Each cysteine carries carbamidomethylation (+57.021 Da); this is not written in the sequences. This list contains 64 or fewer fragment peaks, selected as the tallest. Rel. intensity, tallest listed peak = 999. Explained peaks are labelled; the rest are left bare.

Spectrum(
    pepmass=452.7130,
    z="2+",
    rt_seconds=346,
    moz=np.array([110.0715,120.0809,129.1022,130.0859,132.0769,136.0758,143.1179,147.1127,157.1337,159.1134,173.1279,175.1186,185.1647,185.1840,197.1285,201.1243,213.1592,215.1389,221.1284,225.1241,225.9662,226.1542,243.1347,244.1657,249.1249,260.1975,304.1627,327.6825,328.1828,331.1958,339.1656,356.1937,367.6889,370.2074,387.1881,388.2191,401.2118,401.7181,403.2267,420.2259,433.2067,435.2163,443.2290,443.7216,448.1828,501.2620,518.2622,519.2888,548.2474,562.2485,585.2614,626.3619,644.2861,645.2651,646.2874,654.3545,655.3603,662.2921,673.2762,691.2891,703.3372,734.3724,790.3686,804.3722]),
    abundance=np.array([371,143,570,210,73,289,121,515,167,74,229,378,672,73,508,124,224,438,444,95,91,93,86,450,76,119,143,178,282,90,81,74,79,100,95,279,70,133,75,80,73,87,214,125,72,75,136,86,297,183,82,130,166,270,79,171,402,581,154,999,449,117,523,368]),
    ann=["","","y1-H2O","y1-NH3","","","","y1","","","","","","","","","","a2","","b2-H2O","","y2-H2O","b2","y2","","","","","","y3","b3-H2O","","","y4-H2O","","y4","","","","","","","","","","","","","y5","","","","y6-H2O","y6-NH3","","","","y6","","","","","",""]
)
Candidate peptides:
#1 ELNCGSPK (prob. 0.99)
Chemical formula: C36H61N11O14S; Theoretical neutral mass: 903.4120 Da; Cleavages seen: 6 of 7; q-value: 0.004; Stretches of unproven order: E1-L2

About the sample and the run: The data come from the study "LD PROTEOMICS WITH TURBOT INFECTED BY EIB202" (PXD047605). Species: Scophthalmus maximus. Conditions of this sample: material: liver lipid droplets; time: 48 hours post-injection; treatment: PBS injection (control). Digestion was done with trypsin. Instrument used: Q Exactive HF. Fragmentation used: HCD.